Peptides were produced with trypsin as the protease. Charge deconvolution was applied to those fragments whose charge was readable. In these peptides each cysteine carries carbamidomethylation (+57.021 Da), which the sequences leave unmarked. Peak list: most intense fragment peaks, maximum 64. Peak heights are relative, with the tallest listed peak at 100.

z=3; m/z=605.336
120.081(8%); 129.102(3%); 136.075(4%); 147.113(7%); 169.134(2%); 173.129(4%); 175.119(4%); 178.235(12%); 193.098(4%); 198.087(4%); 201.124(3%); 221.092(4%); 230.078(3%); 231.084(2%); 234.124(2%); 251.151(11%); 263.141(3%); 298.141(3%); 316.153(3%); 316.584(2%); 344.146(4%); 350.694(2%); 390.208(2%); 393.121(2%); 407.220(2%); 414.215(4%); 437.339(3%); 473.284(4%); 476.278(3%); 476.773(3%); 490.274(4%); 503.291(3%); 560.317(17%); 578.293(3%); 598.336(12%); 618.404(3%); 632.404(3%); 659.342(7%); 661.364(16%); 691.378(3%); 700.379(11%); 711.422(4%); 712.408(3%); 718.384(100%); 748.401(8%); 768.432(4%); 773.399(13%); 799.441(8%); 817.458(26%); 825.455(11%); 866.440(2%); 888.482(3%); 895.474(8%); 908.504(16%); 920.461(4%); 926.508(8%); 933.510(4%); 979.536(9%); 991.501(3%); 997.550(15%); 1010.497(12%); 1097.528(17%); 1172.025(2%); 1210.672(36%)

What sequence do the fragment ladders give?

Precursor at m/z 605.336 and 3+, hence neutral mass 1812.986 Da.

We read the y series from the C-terminus, starting from water plus a proton (19.018):
y1 175.119: +156.101 = R
y3 390.208: +215.089 = possibly N + T, or Q + S (order not shown)
y4 503.291: +113.083 = L/I
y5 560.317: +57.026 = G
y6 661.364: +101.047 = T
y7 718.384: +57.020 = G
y8 817.458: +99.074 = V
y9 888.482: +71.024 = A
Last y ion to MH+: 925.51 = a stretch of undetermined residues

From a start of one proton (1.007), the b ions read from the N-terminal end:
b2 251.151: +250.144 = possibly H + L/I (order not shown)
b3 414.215: +163.064 = Y
b5 598.336: +184.121 = possibly A + L/I (order not shown)
b6 711.422: +113.086 = L/I
b7 768.432: +57.010 = G
b8 825.455: +57.023 = G
b9 926.508: +101.053 = T
b10 997.550: +71.042 = A

Result: <gap 250.144>Y<gap 184.121>LGGTAVGTGL<gap 215.089>R, incomplete where a mass is shown. Leu and Ile weigh the same, so both are written L.

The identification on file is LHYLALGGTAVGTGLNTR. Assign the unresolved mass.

LH accounts for the 250.144 gap (calc. 250.143).
LA accounts for the 184.121 gap (calc. 184.121).
NT accounts for the 215.089 gap (calc. 215.091).
Whole peptide: calculated 1812.985 Da, measured 1812.986.

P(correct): 99%
Matched peaks: 136.075 [immonium Y], 175.119 [y1], 251.151 [b2], 350.694 [y7-H2O(2+)], 390.208 [y3], 414.215 [b3], 490.274 [b10-H2O(2+)], 503.291 [y4], 560.317 [y5], 598.336 [b5], 661.364 [y6], 700.379 [y7-H2O], 711.422 [b6], 718.384 [y7], 768.432 [b7], 799.441 [y8-H2O], 817.458 [y8], 825.455 [b8], 888.482 [y9], 908.504 [b9-H2O], 926.508 [b9], 979.536 [b10-H2O], 997.550 [b10]